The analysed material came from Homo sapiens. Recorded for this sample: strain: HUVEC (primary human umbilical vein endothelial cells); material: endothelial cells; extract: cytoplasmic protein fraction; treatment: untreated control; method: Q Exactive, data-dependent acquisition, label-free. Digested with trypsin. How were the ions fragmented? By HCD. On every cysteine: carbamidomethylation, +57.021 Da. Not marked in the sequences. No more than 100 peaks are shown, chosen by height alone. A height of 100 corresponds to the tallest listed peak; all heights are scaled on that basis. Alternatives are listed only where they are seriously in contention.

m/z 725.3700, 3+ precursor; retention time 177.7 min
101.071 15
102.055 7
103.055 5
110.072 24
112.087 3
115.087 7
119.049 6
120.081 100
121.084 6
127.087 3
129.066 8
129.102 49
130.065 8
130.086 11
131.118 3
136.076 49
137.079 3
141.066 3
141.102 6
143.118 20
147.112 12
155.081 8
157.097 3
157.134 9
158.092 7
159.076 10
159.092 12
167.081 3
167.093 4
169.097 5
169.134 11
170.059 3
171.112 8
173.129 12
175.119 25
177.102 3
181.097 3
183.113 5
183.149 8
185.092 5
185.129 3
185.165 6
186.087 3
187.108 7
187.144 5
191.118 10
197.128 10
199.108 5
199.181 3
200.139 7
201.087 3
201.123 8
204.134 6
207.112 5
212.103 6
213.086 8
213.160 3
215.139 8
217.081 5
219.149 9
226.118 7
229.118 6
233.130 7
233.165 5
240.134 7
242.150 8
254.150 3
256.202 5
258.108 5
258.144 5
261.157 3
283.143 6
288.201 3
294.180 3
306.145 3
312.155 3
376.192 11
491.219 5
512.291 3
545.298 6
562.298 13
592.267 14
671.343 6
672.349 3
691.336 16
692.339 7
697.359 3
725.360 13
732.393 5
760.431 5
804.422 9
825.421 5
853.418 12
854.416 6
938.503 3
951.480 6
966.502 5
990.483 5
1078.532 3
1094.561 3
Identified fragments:
175.12: y1 +R
376.19: y3 +NS
491.22: y4 +D
592.27: y5 +T
691.34: y6 +V
804.42: y7 +L
951.48: y8 +F
562.30: b4
853.42: b6 +YQ
966.50: b7 +L
1094.56: b8 +Q
158.09: y1-NH3
825.42: a6
938.50: a7
101.07: immonium Q
102.06: immonium E
112.09: immonium R-NH3
120.08: immonium F
136.08: immonium Y
121.08: immonium F iso1
137.08: immonium Y iso1
692.34: y6 iso1
854.42: b6 iso1
Interpretation: REYLYQLQEFLVTDNSR
Assignment confidence: 99%
Modifications: none; Precursor error: +3.6 ppm; Matched intensity: 39%; Bonds covered: 11 of 16; Source protein: Serine/threonine-protein phosphatase 4 regulatory subunit 1 (PPP4R1, Q8TF05); Protein's organism: Homo sapiens; Precursor neutral mass: 2173.088 Da